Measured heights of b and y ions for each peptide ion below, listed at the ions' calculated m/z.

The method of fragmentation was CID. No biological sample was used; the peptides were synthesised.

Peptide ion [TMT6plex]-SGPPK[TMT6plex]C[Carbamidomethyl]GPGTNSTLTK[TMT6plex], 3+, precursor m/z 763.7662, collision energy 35
<pre>
(317.202 | 229) b1
(346.231 | 21) y4 2+
(374.224 | 229) b2
(376.276 | 520) y1
(389.747 | 42) y5 2+
(446.769 | 42) y6 2+
(463.297 | 270) b5 2+
(471.276 | 125) b3
(477.323 | 603) y2
(497.293 | 42) y7 2+
(525.803 | 21) y8 2+
(543.312 | 416) b6 2+
(568.329 | 62) b4
(571.823 | 291) b7 2+
(574.330 | 125) y9 2+
(590.407 | 479) y3
(602.840 | 104) y10 2+
(620.350 | 166) b8 2+
(648.860 | 583) b9 2+
(682.856 | 42) y11 2+
(691.455 | 541) y4
(699.384 | 833) b10 2+
(756.406 | 187) b11 2+
(778.487 | 562) y5
(799.922 | 229) b12 2+
(850.446 | 395) b13 2+
(861.485 | 104) y12 2+
(892.530 | 500) y6
(906.988 | 500) b14 2+
(910.011 | 333) y13 2+
(925.587 | 125) b5
(957.511 | 416) b15 2+
(958.537 | 770) y14 2+
(987.048 | 999) y15 2+
(993.578 | 187) y7
(1050.599 | 187) y8
(1085.618 | 62) b6
(1142.639 | 125) b7
(1147.652 | 166) y9
(1204.673 | 229) y10
(1239.692 | 42) b8
(1296.714 | 42) b9
(1364.704 | 104) y11
(1819.015 | 21) y13
</pre>

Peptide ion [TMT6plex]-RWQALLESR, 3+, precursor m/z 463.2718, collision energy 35
<pre>
(175.119 | 90) y1
(193.639 | 30) b1 2+
(252.642 | 20) y4 2+
(262.151 | 509) y2
(286.679 | 40) b2 2+
(344.703 | 50) y6 2+
(350.708 | 70) b3 2+
(386.271 | 140) b1
(391.194 | 230) y3
(442.769 | 230) b5 2+
(499.311 | 410) b6 2+
(501.772 | 10) y8 2+
(504.278 | 320) y4
(563.832 | 999) b7 2+
(572.351 | 70) b2
(607.348 | 290) b8 2+
(617.362 | 340) y5
(688.399 | 120) y6
(700.409 | 10) b3
(771.446 | 20) b4
(816.457 | 10) y7
(884.530 | 30) b5
(997.614 | 10) b6
(1002.537 | 20) y8
</pre>

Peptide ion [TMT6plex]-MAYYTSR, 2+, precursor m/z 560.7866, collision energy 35
<pre>
(175.119 | 380) y1
(262.151 | 70) y2
(345.166 | 80) y5 2+
(361.211 | 509) b1
(363.199 | 80) y3
(380.685 | 10) y6 2+
(432.248 | 519) b2
(526.262 | 190) y4
(595.311 | 789) b3
(689.325 | 430) y5
(758.374 | 889) b4
(760.362 | 999) y6
(859.422 | 789) b5
(946.454 | 559) b6
</pre>

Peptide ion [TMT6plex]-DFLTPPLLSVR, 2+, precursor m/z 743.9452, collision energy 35
<pre>
(274.187 | 10) y2
(345.197 | 370) b1
(361.219 | 30) y3
(474.303 | 50) y4
(492.266 | 360) b2
(498.316 | 10) y9 2+
(587.388 | 30) y5
(605.350 | 529) b3
(684.440 | 70) y6
(706.397 | 839) b4
(781.493 | 999) y7
(803.450 | 20) b5
(882.541 | 480) y8
(995.625 | 290) y9
(1013.587 | 130) b7
(1126.671 | 90) b8
(1142.693 | 330) y10
(1213.703 | 40) b9
(1312.771 | 60) b10
</pre>

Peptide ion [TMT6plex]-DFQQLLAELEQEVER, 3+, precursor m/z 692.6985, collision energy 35
<pre>
(304.162 | 559) y2
(403.230 | 440) y3
(451.733 | 40) y7 2+
(492.266 | 40) b2
(516.254 | 60) y8 2+
(532.273 | 559) y4
(551.772 | 80) y9 2+
(608.314 | 80) y10 2+
(620.324 | 60) b3
(660.331 | 679) y5
(664.856 | 60) y11 2+
(748.383 | 260) b4
(789.374 | 999) y6
(861.467 | 420) b5
(902.458 | 340) y7
(974.551 | 519) b6
(1031.500 | 280) y8
(1045.588 | 320) b7
(1102.537 | 180) y9
(1174.631 | 300) b8
(1215.622 | 40) y10
(1287.715 | 100) b9
(1416.757 | 80) b10
</pre>

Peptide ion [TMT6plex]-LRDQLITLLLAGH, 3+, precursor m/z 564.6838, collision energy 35
<pre>
(213.098 | 70) y2
(284.135 | 50) y3
(307.695 | 80) b3 2+
(371.724 | 10) b4 2+
(397.219 | 30) y4
(428.266 | 20) b5 2+
(484.808 | 50) b6 2+
(510.303 | 20) y5
(535.332 | 60) b7 2+
(591.874 | 430) b8 2+
(614.382 | 20) b3
(623.388 | 10) y6
(648.416 | 999) b9 2+
(704.958 | 739) b10 2+
(724.435 | 30) y7
(740.477 | 509) b11 2+
(742.441 | 10) b4
(768.987 | 829) b12 2+
(837.519 | 10) y8
(968.609 | 10) b6
(1078.662 | 10) y10
(1182.741 | 20) b8
(1295.825 | 20) b9
</pre>

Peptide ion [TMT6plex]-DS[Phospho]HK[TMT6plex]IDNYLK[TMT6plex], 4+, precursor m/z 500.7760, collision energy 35
<pre>
(245.184 | 40) y2 2+
(325.131 | 40) b3 2+
(326.715 | 30) y3 2+
(336.176 | 80) b4 3+
(345.197 | 110) b1
(373.870 | 110) b5 3+
(376.276 | 999) y1
(383.737 | 10) y4 2+
(412.213 | 500) b6 3+
(441.250 | 130) y5 2+
(450.227 | 919) b7 3+
(489.360 | 759) y2
(503.760 | 40) b4 2+
(504.581 | 240) b8 3+
(512.195 | 20) b2
(542.276 | 320) b9 3+
(552.636 | 70) y9 3+
(560.302 | 160) b5 2+
(617.815 | 150) b6 2+
(652.423 | 90) y3
(674.837 | 270) b7 2+
(676.421 | 60) y7 2+
(756.368 | 300) b8 2+
(766.466 | 100) y4
(881.493 | 50) y5
</pre>